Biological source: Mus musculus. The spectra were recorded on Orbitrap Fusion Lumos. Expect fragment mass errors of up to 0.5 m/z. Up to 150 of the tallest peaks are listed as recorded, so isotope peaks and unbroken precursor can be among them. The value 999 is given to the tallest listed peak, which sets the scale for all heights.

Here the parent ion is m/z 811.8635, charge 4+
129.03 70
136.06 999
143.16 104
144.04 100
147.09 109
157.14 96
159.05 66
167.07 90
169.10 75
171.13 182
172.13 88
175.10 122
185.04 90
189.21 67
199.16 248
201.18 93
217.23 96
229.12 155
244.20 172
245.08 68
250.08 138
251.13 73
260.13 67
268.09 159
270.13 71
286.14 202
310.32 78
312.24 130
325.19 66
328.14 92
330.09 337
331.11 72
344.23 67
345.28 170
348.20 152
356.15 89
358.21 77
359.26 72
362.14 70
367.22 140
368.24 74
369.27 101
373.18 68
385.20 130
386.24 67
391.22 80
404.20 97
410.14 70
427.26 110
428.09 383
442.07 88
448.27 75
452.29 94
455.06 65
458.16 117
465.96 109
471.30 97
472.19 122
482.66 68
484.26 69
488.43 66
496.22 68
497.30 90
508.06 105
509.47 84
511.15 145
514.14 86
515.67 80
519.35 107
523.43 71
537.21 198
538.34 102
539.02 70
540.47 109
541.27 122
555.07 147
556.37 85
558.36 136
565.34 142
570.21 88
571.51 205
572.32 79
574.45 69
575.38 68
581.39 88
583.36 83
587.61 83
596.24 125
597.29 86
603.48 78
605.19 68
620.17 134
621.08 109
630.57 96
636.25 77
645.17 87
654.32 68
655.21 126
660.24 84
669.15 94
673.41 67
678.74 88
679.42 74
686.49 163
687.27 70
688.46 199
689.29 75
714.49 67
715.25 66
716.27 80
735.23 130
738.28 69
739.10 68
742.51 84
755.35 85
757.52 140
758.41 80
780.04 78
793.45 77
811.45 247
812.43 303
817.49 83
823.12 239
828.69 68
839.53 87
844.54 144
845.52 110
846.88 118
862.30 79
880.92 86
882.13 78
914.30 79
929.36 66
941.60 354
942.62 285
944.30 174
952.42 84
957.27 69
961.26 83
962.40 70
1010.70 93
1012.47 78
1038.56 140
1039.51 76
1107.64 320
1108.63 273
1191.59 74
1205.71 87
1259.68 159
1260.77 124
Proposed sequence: DTSSNDINGGVEPTPSTVST(+79.97)PS(+79.97)PSADLLGLR (60%); DTSSNDINGGVEPTPSTVS(+79.97)TPS(+79.97)PSADLLGLR (25%); DTSSNDINGGVEPTPS(+79.97)TVSTPS(+79.97)PSADLLGLR (5%)
Protein's organism: Mus musculus
Measured neutral mass: 3243.425 Da
Peak labels for the first candidate:
941.60  y9
1107.64  y11-H3PO4
1108.63  y10
199.16  b2-H2O
571.51  y5
286.14  b3-H2O
345.28  y3
686.49  y6
844.54  y8
757.52  y7
175.10  y1
157.14  y1-H2O
217.23  b2
1010.70  y10-H3PO4
1205.71  y11
880.92  y16^2+
758.41  y7 iso1
391.22  b4
572.32  y5 iso1
373.18  b4-H2O
189.21  a2